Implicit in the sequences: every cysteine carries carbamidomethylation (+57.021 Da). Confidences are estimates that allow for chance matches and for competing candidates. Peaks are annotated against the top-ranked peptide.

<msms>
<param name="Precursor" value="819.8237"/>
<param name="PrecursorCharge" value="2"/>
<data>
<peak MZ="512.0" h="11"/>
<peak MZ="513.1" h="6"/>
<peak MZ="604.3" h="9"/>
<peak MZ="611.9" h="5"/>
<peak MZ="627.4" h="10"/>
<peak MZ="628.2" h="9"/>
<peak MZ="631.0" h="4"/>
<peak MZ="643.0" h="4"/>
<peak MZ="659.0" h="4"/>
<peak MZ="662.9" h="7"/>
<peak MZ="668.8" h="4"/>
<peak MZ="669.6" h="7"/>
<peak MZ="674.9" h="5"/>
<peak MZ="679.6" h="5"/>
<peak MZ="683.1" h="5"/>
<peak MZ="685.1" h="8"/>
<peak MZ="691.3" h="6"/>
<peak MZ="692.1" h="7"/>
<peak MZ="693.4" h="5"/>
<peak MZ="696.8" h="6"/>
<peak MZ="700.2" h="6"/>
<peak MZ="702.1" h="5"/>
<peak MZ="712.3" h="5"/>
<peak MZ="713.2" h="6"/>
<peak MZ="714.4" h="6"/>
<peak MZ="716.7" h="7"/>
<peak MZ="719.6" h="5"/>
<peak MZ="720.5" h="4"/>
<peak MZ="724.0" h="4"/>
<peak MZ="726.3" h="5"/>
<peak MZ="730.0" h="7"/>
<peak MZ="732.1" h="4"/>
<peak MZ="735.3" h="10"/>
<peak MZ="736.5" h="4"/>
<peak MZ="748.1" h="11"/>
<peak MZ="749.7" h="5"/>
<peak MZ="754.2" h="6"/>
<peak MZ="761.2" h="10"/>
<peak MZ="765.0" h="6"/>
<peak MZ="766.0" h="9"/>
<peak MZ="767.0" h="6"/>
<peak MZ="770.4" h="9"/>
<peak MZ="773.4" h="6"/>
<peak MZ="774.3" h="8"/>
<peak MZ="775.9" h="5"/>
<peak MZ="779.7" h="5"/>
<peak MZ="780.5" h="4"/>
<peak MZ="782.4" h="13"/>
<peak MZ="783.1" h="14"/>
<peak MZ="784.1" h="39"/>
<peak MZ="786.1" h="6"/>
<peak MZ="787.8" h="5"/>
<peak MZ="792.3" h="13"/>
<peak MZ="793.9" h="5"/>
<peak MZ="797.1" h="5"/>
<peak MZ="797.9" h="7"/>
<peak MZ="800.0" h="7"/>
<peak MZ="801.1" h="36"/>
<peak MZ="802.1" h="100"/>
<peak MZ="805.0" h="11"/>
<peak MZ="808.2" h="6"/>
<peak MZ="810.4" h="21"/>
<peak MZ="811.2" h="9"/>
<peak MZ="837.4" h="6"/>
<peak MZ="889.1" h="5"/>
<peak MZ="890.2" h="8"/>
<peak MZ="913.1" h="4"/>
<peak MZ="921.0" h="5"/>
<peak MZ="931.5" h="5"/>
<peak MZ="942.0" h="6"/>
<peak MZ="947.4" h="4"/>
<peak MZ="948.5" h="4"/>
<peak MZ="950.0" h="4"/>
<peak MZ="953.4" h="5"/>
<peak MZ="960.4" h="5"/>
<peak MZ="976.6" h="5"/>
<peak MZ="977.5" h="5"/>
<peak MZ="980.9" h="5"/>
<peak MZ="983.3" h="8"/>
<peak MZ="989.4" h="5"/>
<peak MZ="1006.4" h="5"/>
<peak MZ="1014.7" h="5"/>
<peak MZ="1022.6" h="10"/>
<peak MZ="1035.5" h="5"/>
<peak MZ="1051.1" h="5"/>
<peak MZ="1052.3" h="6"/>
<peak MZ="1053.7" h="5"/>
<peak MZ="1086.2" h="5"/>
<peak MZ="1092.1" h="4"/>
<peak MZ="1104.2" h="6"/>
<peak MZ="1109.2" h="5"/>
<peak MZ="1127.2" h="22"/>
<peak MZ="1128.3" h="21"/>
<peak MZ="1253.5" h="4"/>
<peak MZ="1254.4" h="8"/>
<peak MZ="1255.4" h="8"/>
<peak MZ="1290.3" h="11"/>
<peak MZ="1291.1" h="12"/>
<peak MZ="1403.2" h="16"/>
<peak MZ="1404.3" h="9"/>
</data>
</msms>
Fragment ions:
- y_4, 512.0
- y_6, 726.3
- y_7, 889.1
- b_9, 913.1
- b_11, 1127.2
- b_12, 1290.3
- b_13, 1403.2
- b_8-H2O, 732.1
- b_11-H2O, 1109.2
- b_13 iso1, 1404.3
Peptide: ACASGSTDYDVYLCG
Confidence in the match: high
Calculated mass: 1637.6338 Da
Precursor error: -0.6 ppm
Intensity explained: 11%
Cleavages seen: 5 of 14
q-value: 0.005

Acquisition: The specimen is from Ceratopteris richardii. Conditions of this sample: run type: fraction series; material: frond extract; extract: native extract, size exclusion chromatography. Proteolytic enzyme: trypsin. Data acquired on Orbitrap Fusion. Fragments were measured at unit resolution, so match them within 0.5 m/z.